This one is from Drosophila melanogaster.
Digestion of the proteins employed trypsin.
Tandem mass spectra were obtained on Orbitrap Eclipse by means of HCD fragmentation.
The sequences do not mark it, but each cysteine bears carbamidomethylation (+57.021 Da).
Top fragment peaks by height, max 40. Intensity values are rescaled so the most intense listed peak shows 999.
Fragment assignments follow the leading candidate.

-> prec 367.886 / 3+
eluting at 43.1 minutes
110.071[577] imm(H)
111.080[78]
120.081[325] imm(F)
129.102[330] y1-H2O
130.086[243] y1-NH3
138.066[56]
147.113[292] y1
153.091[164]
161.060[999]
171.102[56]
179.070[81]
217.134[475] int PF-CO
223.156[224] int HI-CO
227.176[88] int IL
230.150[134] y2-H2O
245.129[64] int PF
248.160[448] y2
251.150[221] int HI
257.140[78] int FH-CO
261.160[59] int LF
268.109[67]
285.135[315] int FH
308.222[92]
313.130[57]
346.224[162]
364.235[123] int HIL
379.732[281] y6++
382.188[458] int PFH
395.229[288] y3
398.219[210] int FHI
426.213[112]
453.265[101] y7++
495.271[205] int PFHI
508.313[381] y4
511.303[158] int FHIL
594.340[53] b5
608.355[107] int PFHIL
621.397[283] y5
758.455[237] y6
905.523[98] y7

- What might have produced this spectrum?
  * VPFHILFTK - 99%

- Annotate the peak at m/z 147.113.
  It is y1 at m/z 147.113: the last residue (K), charge 1+.